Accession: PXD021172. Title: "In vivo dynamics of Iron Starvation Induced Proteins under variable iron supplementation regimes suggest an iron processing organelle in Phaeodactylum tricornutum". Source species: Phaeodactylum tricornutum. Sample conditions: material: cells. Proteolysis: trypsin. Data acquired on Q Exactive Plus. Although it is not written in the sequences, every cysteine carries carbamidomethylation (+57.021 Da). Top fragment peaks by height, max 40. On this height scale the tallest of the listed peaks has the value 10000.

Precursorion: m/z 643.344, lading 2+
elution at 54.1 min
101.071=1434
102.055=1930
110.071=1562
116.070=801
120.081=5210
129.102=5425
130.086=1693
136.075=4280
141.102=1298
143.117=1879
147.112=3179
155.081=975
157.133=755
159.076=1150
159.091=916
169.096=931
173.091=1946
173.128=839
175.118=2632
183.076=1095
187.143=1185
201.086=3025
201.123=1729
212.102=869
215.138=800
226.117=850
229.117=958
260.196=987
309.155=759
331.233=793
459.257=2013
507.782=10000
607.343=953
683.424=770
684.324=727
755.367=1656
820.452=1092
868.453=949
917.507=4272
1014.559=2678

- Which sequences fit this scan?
  EAAPPNVFEALK - 99%

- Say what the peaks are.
  102.055: a1
120.081: imm F
129.102: y1-H2O
130.086: y1-NH3
141.102: internal-AP-CO
147.112: y1
169.096: internal-AP
173.091: a2
183.076: b2-H2O
201.086: b2
212.102: internal-PN
260.196: y2
309.155: internal-PPN
331.233: y3
459.257: y8++
507.782: y9++
607.343: y5
820.452: y7
917.507: y8
1014.559: y9

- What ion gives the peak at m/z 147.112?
  The ion y1 accounts for m/z 147.112: the last residue (K), charge 1+.

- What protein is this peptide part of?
  NAD(P)-binding domain-containing protein (PHATRDRAFT_26382, B7FVE3), residues 160 to 171.